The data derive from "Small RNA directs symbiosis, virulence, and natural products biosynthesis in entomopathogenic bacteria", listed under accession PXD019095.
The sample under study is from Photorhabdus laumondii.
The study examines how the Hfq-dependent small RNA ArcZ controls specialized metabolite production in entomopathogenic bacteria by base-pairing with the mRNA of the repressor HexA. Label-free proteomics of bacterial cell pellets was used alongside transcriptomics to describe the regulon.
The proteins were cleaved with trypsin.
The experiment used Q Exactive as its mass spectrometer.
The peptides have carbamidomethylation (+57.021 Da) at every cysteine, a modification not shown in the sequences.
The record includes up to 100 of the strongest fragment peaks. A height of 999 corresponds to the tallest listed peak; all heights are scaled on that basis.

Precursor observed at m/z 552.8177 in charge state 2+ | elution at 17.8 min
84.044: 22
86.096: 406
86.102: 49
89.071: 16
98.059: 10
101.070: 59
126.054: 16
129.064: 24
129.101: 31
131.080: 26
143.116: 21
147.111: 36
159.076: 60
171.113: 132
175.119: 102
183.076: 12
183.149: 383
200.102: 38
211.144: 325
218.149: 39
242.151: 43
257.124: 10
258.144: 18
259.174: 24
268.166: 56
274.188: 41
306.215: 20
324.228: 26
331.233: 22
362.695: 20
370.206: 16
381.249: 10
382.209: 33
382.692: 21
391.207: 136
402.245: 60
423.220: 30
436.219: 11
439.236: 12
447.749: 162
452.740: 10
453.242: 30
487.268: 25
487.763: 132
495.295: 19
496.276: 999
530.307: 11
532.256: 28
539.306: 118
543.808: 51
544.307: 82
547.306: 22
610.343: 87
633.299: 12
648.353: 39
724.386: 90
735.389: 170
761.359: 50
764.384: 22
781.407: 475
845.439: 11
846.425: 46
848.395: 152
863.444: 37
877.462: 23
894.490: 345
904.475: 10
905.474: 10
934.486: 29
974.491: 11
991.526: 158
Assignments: 175.119: y1, 274.188: y2, 402.245: y3, 539.306: y4, 610.343: y5, 724.386: y6, 362.695: y6^2, 781.407: y7, 391.207: y7^2, 894.490: y8, 447.749: y8^2, 496.276: y9^2, 211.144: b2, 324.228: b3, 381.249: b4, 495.295: b5, 764.384: y7-NH3, 382.692: y7-NH3^2, 877.462: y8-NH3, 439.236: y8-NH3^2, 487.763: y9-NH3^2, 306.215: b3-H2O, 183.149: a2, 543.808: prec-H2O^2, 544.307: prec-NH3^2, 268.166: internal-PLG, 382.209: internal-PLGN, 453.242: internal-PLGNA, 84.044: imm Q-NH3, 86.096: imm L/I, 101.070: imm Q
Best candidate: LPLGNAHQVR
ID confidence: firm
Share of listed intensity explained: 74%
Bonds covered: 9 of 9
Taxon: Photorhabdus laumondii
Another precursor seems to contribute: LGAQSTSELAK, 2+, precursor 552.80. Ions: 147.111: y1, 171.113: b2, 218.149: y2, 242.151: b3, 331.233: y3, 370.206: b4, 547.306: y5, 648.353: y6, 735.389: y7, 863.444: y8, 934.486: y9